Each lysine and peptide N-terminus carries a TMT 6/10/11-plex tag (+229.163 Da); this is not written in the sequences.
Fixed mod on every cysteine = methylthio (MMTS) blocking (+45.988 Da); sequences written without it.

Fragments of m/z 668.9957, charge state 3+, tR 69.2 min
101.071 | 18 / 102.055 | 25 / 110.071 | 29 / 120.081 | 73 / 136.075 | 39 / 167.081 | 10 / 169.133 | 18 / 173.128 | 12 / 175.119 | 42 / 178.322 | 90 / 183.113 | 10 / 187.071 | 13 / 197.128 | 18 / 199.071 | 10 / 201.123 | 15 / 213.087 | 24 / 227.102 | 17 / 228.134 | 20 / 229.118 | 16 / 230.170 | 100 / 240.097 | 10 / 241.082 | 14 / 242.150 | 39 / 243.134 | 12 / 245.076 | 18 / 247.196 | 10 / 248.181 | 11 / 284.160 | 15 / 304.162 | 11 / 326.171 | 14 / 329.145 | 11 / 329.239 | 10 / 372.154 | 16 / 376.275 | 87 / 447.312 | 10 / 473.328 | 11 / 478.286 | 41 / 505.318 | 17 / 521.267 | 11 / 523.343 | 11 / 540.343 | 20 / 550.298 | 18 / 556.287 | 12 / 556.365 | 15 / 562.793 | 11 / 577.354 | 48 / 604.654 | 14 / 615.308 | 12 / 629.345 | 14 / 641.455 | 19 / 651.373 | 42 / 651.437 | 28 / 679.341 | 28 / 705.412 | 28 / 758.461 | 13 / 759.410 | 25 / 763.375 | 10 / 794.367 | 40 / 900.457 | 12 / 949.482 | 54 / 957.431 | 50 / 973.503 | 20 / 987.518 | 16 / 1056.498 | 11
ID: TFVQEN[+0.9840]VYDEFVER
Reliability: 0.98
Chemical formula: C88[13C]4H134N19[15N]O30 | Calculated monoisotopic mass: 2003.9679 Da | Mass error: -1.3 ppm | Bond coverage: 10 of 13 | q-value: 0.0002 | Taxon: Mus musculus
Explained peaks: 101.071 imm(Q); 102.055 imm(E); 120.081 imm(F); 136.075 imm(Y); 175.119 y1; 230.170 intact tag; 304.162 y2; 478.286 b2; 550.298 y4; 577.354 b3; 679.341 y5; 705.412 b4; 794.367 y6; 949.482 b6; 957.431 y7; 1056.498 y8

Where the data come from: The biological material was derived from Mus musculus. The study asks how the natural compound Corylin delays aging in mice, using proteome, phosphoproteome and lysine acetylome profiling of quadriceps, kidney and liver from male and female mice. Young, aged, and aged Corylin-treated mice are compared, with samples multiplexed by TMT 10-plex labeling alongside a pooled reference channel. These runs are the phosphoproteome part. Recorded for this sample: strain: C57BL/6J; material: quadriceps muscle; extract: TiO2 phosphopeptide enrichment (acetyl-lysine flow-through); sex: female; mixed groups: young, aged, aged + Corylin, pooled reference. Digest: trypsin. These spectra were measured on Orbitrap Fusion Lumos.